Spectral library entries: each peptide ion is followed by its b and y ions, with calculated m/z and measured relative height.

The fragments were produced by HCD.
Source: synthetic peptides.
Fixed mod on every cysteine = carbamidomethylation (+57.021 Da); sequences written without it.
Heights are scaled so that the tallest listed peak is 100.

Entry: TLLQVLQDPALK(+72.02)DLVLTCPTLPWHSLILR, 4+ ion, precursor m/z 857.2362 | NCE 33
175.119 : 48% y1
215.139 : 8% b2
288.203 : 6% y2
456.282 : 9% b4
555.350 : 20% b5
668.434 : 15% b6
796.493 : 18% b7
860.498 : 5% b15^2
911.520 : 8% b8
1033.574 : 20% y26^3
1146.630 : 100% b20^2
1203.172 : 22% b21^2

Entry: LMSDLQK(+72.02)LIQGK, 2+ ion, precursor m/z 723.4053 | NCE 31
147.113 : 100% y1
204.134 : 42% y2
245.132 : 18% b2
332.164 : 6% b3
332.193 : 20% y3
444.728 : 1% b7^2
445.277 : 54% y4
447.191 : 19% b4
501.270 : 7% b8^2
557.812 : 12% b9^2
557.827 : 12% y9^2
558.361 : 27% y5
560.275 : 14% b5
650.352 : 5% b11^2
758.477 : 18% y6
888.450 : 11% b7
999.620 : 5% y8
1001.534 : 11% b8
1114.618 : 10% b9
1114.647 : 10% y9
1201.679 : 49% y10

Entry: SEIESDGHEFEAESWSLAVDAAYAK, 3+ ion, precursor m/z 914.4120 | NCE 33
147.113 : 42% y1
217.082 : 63% b2
218.150 : 36% y2
330.166 : 16% b3
381.213 : 49% y3
452.250 : 25% y4
523.287 : 30% y5
638.314 : 44% y6
737.383 : 79% y7
808.420 : 100% y8
855.348 : 21% b8
921.504 : 54% y9
984.391 : 22% b9
1008.536 : 82% y10
1131.459 : 29% b10
1194.615 : 13% y11
1260.501 : 31% b11
1281.647 : 24% y12
1331.539 : 31% b12
1460.581 : 41% b13

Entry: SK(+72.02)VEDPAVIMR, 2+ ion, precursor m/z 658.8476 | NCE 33
175.119 : 15% y1
288.155 : 63% b2
306.159 : 4% y2
387.224 : 16% b3
419.243 : 8% y3
516.266 : 1% b4
518.312 : 2% y4
589.349 : 5% y5
631.293 : 1% b5
686.402 : 100% y6
799.383 : 1% b7
801.429 : 18% y7
898.452 : 1% b8
930.471 : 40% y8
1011.536 : 1% b9
1029.540 : 59% y9

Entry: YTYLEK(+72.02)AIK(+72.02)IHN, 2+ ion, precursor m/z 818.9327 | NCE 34
265.118 : 38% b2
270.120 : 100% y2
383.204 : 30% y3
428.182 : 16% b3
484.282 : 2% y7^2
541.266 : 5% b4
583.320 : 64% y4
670.308 : 15% b5
696.404 : 38% y5
767.441 : 46% y6
941.461 : 4% b7
967.557 : 38% y7
1096.600 : 38% y8
1209.684 : 17% y9
1372.747 : 7% y10

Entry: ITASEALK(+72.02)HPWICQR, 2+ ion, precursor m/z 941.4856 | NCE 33
175.119 : 100% y1
215.139 : 36% b2
303.178 : 15% y2
373.208 : 15% b4
573.288 : 41% b6
686.372 : 17% b7
1023.547 : 16% b9

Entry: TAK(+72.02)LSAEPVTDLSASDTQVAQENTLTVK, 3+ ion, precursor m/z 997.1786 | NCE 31
147.113 : 46% y1
173.092 : 21% b2
187.108 : 2% b3^2
246.181 : 27% y2
347.229 : 47% y3
373.208 : 90% b3
460.313 : 20% y4
486.292 : 37% b4
535.790 : 1% b10^2
573.324 : 9% b5
593.304 : 4% b11^2
644.361 : 12% b6
649.846 : 11% b12^2
675.404 : 29% y6
693.362 : 6% b13^2
767.391 : 5% y14^2
772.396 : 2% b15^2
773.404 : 53% b7
804.446 : 24% y7
846.426 : 6% y16^2
870.457 : 15% b8
880.433 : 6% b17^2
932.505 : 36% y8
960.481 : 2% y18^2
969.525 : 23% b9
1003.542 : 100% y9
1070.573 : 3% b10
1102.610 : 36% y10
1109.066 : 5% y21^2
1185.600 : 6% b11
1230.669 : 15% y11
1298.684 : 8% b12
1331.717 : 5% y12
1446.743 : 11% y13
1533.776 : 18% y14
1604.813 : 5% y15
1658.812 : 1% b16
1691.845 : 4% y16
1919.956 : 1% y18

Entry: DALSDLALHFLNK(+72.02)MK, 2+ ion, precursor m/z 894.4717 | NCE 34
147.113 : 25% y1
187.071 : 71% b2
278.153 : 30% y2
300.155 : 68% b3
387.187 : 38% b4
478.269 : 29% y3
495.265 : 24% y7^2
502.214 : 34% b5
551.807 : 4% y8^2
592.312 : 43% y4
615.298 : 21% b6
643.868 : 9% y10^2
686.336 : 26% b7
701.382 : 4% y11^2
705.396 : 48% y5
744.898 : 10% y12^2
755.899 : 3% b13^2
799.420 : 9% b8
801.440 : 5% y13^2
836.958 : 2% y14^2
852.465 : 78% y6
936.479 : 25% b9
989.524 : 100% y7
1083.547 : 17% b10
1102.608 : 51% y8
1173.645 : 49% y9
1196.631 : 12% b11
1286.729 : 19% y10
1310.674 : 15% b12
1401.756 : 17% y11
1488.788 : 36% y12
1510.790 : 10% b13
1601.872 : 2% y13

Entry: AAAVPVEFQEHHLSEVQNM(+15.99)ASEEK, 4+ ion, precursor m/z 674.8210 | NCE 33
143.081 : 48% b2
147.113 : 16% y1
203.103 : 2% y3^2
214.119 : 100% b3
276.155 : 15% y2
313.187 : 12% b4
405.198 : 3% y3
412.676 : 2% y7^2
492.230 : 18% y4
563.267 : 18% y5
710.303 : 6% y6
759.349 : 4% y13^2
795.366 : 17% y20^3
824.345 : 20% y7
827.878 : 6% y14^2
828.388 : 4% y21^3
892.399 : 2% y15^2
952.404 : 10% y8
956.429 : 4% y16^2
1029.963 : 10% y17^2
1051.472 : 5% y9
1094.484 : 20% y18^2
1144.018 : 8% y19^2
1180.515 : 3% y10
1192.545 : 6% y20^2
1267.547 : 10% y11
1316.638 : 5% b12
1380.631 : 5% y12
1517.690 : 3% y13

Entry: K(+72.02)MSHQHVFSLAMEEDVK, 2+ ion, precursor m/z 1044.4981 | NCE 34
147.113 : 100% y1
246.181 : 69% y2
1469.703 : 49% b12

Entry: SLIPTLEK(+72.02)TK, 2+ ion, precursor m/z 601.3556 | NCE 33
147.113 : 7% y1
201.123 : 47% b2
248.160 : 3% y2
314.207 : 5% b3
396.229 : 1% y6^2
444.755 : 42% y7^2
448.277 : 10% y3
501.298 : 2% y8^2
577.319 : 10% y4
690.403 : 17% y5
791.451 : 20% y6
888.504 : 100% y7
1001.588 : 4% y8

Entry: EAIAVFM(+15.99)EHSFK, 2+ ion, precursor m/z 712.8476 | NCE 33
147.113 : 45% y1
201.087 : 100% b2
314.171 : 62% b3
381.213 : 17% y3
385.208 : 37% b4
471.213 : 18% y7^2
518.272 : 32% y4
520.747 : 20% y8^2
612.808 : 9% y10^2
647.315 : 12% y5
794.350 : 23% y6
941.419 : 88% y7
1040.487 : 54% y8
1111.524 : 55% y9
1224.608 : 22% y10

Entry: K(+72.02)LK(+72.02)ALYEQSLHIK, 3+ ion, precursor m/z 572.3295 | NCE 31
147.113 : 100% y1
199.132 : 9% y3^2
257.665 : 3% b3^2
260.197 : 12% y2
293.184 : 17% b4^2
314.207 : 24% b2
397.256 : 32% y3
427.740 : 1% y7^2
509.272 : 16% y8^2
510.340 : 10% y4
514.324 : 30% b3
585.361 : 75% b4
597.372 : 26% y5
601.332 : 3% y10^2
603.324 : 3% b9^2
698.445 : 75% b5
725.430 : 24% y6
728.396 : 23% b11^2
854.473 : 65% y7
861.508 : 21% b6
990.551 : 1% b7
1017.536 : 6% y8
1201.658 : 2% y10